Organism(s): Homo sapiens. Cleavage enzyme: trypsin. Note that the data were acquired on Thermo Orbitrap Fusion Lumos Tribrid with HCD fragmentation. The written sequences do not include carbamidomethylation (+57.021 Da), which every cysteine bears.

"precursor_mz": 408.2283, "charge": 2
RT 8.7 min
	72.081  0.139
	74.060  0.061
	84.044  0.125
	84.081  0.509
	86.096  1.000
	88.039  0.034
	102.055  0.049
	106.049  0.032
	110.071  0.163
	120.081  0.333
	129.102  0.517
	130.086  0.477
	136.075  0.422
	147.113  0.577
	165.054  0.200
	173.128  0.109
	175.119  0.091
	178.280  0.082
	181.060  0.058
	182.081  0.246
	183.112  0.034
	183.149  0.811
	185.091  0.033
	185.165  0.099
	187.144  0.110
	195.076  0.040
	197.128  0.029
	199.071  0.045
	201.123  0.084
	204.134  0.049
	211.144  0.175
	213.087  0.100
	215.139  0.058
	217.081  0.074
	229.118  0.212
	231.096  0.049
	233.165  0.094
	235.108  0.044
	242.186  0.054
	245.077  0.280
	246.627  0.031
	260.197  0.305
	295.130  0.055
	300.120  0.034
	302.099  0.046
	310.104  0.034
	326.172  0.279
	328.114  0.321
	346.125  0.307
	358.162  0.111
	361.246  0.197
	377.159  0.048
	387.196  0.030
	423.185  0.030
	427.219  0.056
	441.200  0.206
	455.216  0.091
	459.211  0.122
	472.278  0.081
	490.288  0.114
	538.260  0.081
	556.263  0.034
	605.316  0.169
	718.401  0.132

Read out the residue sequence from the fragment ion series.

The precursor has m/z 408.2283 and charge 2+, which gives a neutral mass of 814.442 Da.

y ladder (C-terminus first), start = water + proton (19.018):
y1 147.113: +128.095 = K
y2 260.197: +113.084 = L/I
y3 361.246: +101.049 = T
y4 490.288: +129.042 = E
y5 605.316: +115.028 = D
y6 718.401: +113.085 = L/I
How far from the last y ion to MH+? 97.05 = P

b ladder as read from the N-terminus, with a proton (1.007) as the base:
b2 211.144: +210.137 = a gap consistent with L/I + P
b3 326.172: +115.028 = D
b4 455.216: +129.044 = E
b5 556.263: +101.047 = T
Beyond the last b ion, up to the whole peptide (MH+, less water): 241.18 = a gap consistent with K + L/I

The peptide PLDETLK is the match, with a theoretical mass of 814.444 Da. These steps cannot tell L from I.

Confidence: 0.99
Marked peaks:
- immonium L/I, 86.096
- a2, 183.149
- y1, 147.113
- y1-H2O, 129.102
- immonium K-NH3, 84.081
- y1-NH3, 130.086
- int. DET-H2O, 328.114
- int. DET, 346.125
- y2, 260.197
- int. DE, 245.077
- b3, 326.172
- int. LD, 229.118
- y3, 361.246
- b2, 211.144
- y5, 605.316
- y6, 718.401
- immonium E-H2O, 84.044
- int. LDET, 459.211
- y4, 490.288
- int. LDE, 358.162
- int. TL-CO, 187.144
- int. ET-H2O, 213.087
- b4, 455.216
- int. LD-CO, 201.123
- y4-H2O, 472.278
- int. DE-CO, 217.081
- immonium T, 74.060
- int. TL, 215.139
- a4, 427.219
- y2-H2O, 242.186
- int. ET, 231.096
- immonium E, 102.055
- b5, 556.263
- immonium D, 88.039
- int. TL-H2O, 197.128